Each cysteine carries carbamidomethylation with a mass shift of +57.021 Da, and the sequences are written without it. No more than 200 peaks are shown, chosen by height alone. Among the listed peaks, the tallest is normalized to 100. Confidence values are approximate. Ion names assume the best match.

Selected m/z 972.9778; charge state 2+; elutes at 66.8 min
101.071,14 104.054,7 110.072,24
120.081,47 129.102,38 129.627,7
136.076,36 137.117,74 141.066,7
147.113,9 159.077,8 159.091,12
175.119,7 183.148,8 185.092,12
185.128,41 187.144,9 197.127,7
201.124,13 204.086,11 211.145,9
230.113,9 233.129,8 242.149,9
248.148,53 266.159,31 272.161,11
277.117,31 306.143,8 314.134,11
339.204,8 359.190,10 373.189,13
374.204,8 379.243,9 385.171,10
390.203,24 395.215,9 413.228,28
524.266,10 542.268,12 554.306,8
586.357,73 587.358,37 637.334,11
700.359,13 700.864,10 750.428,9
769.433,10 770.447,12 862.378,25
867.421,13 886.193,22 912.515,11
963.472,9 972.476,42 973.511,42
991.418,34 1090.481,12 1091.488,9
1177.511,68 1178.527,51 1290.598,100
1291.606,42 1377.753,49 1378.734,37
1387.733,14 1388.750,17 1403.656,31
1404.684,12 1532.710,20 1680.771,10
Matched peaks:
Imm-M: 104.05
Imm-F: 120.08
y1: 185.13
b2-18: 248.15
b2: 266.16
y3: 373.19
int FEI: 390.20
b3-18: 395.22
b3: 413.23
b4-18: 524.27
b4: 542.27
b5-18: 637.33
b6-18: 750.43
y7: 862.38
y8: 991.42
y9: 1090.48
y9 iso1: 1091.49
y10: 1177.51
y11: 1290.60
y11 iso1: 1291.61
y13: 1532.71
Putative peptide: EK(+8.01)FEILSVESLCEGMR(+10.01)
P(correct): 99%
Modified residues: a heavy SILAC label on K2 and a heavy SILAC label on R16; Chemical formula: C70[13C]12H135N15[15N]6O28S2; Monoisotopic mass: 1943.9452 Da; Precursor mass error: -2.1 ppm; Matched intensity: 39%; Backbone bonds with an ion: 10 of 15; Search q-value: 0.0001; Protein match: Protein RRP5 homolog (PDCD11, Q14690); Position in protein: 70-85

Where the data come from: This one is from Homo sapiens. The study seeks nuclear proteins that bind specifically to nucleosomes carrying H2A lysine 119 monoubiquitination. Immobilised unmodified H2A or H2AK119ub1 mononucleosomes were incubated with SILAC light or heavy 293T nuclear extracts, and the pull-downs were combined and analysed in forward and label-swapped reverse experiments, each in duplicate. The sample: strain: HEK293T; material: nuclear extract pull-down; extract: mononucleosome pull-down, in-gel digest; bait: H2AK119ub1 mononucleosome and unmodified H2A mononucleosome mixed. Enzymatic digestion was performed using trypsin. The fragmentation method was HCD, and the measurements were made on Q Exactive.